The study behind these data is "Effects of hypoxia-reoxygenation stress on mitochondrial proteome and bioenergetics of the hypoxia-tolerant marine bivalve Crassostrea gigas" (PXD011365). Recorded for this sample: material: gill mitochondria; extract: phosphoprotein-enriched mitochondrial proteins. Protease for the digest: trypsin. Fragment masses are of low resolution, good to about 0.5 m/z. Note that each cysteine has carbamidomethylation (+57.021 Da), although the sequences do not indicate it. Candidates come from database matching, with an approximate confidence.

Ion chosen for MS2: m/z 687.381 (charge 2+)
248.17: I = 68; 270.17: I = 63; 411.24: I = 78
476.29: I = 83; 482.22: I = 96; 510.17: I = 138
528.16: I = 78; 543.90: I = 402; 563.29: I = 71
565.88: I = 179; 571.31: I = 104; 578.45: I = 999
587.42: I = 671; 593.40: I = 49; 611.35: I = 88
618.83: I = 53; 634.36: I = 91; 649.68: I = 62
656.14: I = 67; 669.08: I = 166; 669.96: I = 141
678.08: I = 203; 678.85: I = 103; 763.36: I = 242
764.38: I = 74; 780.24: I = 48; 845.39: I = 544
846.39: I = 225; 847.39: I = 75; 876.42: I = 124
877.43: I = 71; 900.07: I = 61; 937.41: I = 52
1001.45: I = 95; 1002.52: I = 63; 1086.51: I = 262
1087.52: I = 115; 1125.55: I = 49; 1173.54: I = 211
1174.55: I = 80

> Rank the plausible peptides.
VTSPLIEASSIEK - confident, 99%

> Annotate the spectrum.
[(270.17, "b3-H2O+"), (476.29, "y4+"), (543.90, "y10++"), (563.29, "y5+"), (578.45, "y11-H2O++"), (587.42, "y11++"), (593.40, "b6-H2O+"), (611.35, "b6+"), (634.36, "y6+"), (763.36, "y7+"), (764.38, "y7+ 13C"), (876.42, "y8+"), (877.43, "y8+ 13C"), (1086.51, "y10+"), (1087.52, "y10+ 13C"), (1173.54, "y11+"), (1174.55, "y11+ 13C")]